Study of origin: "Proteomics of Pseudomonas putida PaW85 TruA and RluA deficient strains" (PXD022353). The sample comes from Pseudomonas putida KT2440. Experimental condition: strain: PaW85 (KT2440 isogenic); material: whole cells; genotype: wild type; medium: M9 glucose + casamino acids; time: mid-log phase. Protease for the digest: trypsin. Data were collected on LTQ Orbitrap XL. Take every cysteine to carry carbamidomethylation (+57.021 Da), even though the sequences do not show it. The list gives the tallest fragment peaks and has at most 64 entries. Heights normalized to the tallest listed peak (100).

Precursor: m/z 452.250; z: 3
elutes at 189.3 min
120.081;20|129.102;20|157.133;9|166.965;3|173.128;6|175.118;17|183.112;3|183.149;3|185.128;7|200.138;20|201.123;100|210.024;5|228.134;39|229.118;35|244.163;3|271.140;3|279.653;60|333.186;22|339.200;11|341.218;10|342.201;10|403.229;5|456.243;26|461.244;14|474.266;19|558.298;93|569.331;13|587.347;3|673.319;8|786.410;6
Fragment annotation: y1 +R at 175.118; y3 +AS at 333.186; y4 +Q at 461.244; y5 +P at 558.298; y5^2 at 279.653; y6 +D at 673.319; y7 +L at 786.410; b2 +DI at 229.118; b3 +I at 342.201; b4 +N at 456.243; b5 +I at 569.331; y5-NH3^2 at 271.140; a2 at 201.123; int(IN-CO) at 200.138; int(IN) at 228.134; int(IIN) at 341.218
Sequence: DIINILDPQASR - favoured or DIINLLDPQASR - outside chance